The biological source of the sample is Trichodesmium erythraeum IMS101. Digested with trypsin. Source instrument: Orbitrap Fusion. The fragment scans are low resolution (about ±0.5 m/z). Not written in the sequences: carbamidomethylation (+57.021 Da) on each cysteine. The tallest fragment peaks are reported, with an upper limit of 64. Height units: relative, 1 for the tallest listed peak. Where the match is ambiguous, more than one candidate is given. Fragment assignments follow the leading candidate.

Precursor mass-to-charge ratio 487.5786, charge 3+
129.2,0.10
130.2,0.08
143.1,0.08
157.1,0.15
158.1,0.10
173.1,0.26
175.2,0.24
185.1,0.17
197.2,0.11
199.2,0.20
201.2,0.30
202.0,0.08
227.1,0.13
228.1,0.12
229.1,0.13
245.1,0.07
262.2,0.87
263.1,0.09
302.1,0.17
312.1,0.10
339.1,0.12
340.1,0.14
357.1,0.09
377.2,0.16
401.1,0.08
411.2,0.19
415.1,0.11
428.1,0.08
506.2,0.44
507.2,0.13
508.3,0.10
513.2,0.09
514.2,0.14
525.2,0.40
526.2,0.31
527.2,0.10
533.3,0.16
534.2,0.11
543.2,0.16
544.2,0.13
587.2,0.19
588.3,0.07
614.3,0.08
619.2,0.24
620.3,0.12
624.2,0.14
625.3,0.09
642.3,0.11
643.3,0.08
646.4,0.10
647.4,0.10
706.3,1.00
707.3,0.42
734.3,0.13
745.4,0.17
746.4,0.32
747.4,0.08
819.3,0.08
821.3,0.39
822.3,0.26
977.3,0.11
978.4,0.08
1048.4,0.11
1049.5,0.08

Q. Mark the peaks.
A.
175.2  y1
262.2  y2
377.2  y3
506.2  y4
619.2  y5
706.3  y6
819.3  y7
357.1  b3
428.1  b4
543.2  b5
642.3  b6
157.1  y1-H2O
245.1  y2-NH3
339.1  b3-H2O
411.2  b4-NH3
525.2  b5-H2O
507.2  y4+i
620.3  y5+i
707.3  y6+i

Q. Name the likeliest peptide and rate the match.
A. QLDADVISIEDSR - 99%

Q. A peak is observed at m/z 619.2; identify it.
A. Ion y5 is the peak at m/z 619.2: the last 5 residues (IEDSR), charge 1+.